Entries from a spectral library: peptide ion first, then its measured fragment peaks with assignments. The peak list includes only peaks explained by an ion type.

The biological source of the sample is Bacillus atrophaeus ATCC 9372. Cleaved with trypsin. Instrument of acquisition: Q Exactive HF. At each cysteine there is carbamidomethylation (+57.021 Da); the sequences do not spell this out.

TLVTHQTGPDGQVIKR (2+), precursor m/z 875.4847
1070.593: 999 [y10]
700.446: 926 [y6]
969.547: 787 [y9]
1198.653: 641 [y11]
718.882: 588 [y13++]
866.483: 545 [prec-H2O++]
668.359: 538 [y12++]
175.119: 485 [y1]
680.371: 476 [b6]
768.415: 343 [y14++]
215.138: 334 [b2]
1335.709: 324 [y12]
1050.525: 306 [b10]
1181.623: 300 [y11-NH3]
912.524: 286 [y8]
187.144: 238 [a2]
781.417: 231 [b7]
552.314: 207 [b5]
1436.755: 207 [y13]
524.319: 197 [a5]
534.302: 173 [b5-H2O]
1180.640: 150 [y11-H2O]
239.114: 148 [internal TH]
838.438: 142 [b8]
314.208: 127 [b3]
303.215: 120 [y2]
367.173: 117 [internal THQ]
266.124: 110 [internal HQ]
710.374: 95 [y13-NH3++]
416.299: 94 [y3]
659.349: 85 [y12-H2O++]
415.254: 82 [b4]
759.911: 80 [y14-NH3++]
1575.858: 79 [b15]
652.376: 77 [a6]
1334.680: 67 [b13]
709.872: 61 [y13-H2O++]
662.357: 61 [b6-H2O]
397.246: 59 [b4-H2O]
659.839: 57 [y12-NH3++]
Confidence in the match: near certain, 99%

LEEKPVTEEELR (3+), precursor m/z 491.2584
972.498: 999 [y8]
215.139: 534 [a2]
776.378: 419 [y6]
546.288: 305 [y4]
240.134: 299 [internal EK-H2O]
675.329: 293 [y5]
175.119: 246 [y1]
288.203: 222 [y2]
243.133: 217 [b2]
486.752: 174 [y8++]
102.055: 166 [imm(E)]
670.835: 155 [y11-H2O++]
417.245: 152 [y3]
169.133: 140 [internal PV-CO]
954.492: 138 [y8-H2O]
875.451: 115 [y7]
197.128: 112 [internal PV]
258.144: 104 [internal EK]
550.797: 69 [y9++]
231.097: 59 [internal TE]
657.317: 58 [y5-H2O]
477.744: 55 [y8-H2O++]
528.274: 43 [y4-H2O]
426.272: 42 [internal KPVT]
325.221: 39 [internal KPV]
758.364: 38 [y6-H2O]
Confidence in the match: near certain, 99%

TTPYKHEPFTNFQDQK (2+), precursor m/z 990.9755
1124.534: 999 [y9]
889.926: 855 [y14++]
1390.635: 680 [y11]
389.216: 559 [internal PYK]
857.416: 381 [b7]
710.362: 360 [b6-H2O]
1253.583: 315 [y10]
261.122: 305 [internal PY]
275.171: 304 [y2]
655.319: 270 [internal PYKHE]
258.143: 268 [y2-NH3]
1707.760: 217 [b14 isotope]
233.127: 215 [internal PY-CO]
390.202: 207 [y3]
982.458: 185 [prec-NH3++]
881.412: 168 [y14-NH3++]
1706.759: 161 [b14]
518.253: 145 [y4]
282.142: 122 [b3-H2O]
779.366: 120 [y6]
1591.748: 119 [b13]
257.158: 116 [y2-H2O]
292.165: 112 [internal YK]
267.106: 107 [internal HE]
759.867: 107 [y12++]
1463.667: 104 [b12]
981.961: 96 [prec-H2O++]
1107.499: 96 [y9-NH3]
175.107: 93 [a2]
1778.838: 92 [y14]
1235.565: 83 [y10-H2O]
695.824: 78 [y11++]
1027.480: 77 [y8]
880.405: 74 [y7]
147.112: 74 [y1]
665.317: 74 [y5]
1316.602: 72 [b11]
839.397: 71 [b7-H2O]
1373.600: 69 [y11-NH3]
711.357: 63 [b6-NH3]
Confidence in the match: near certain, 99%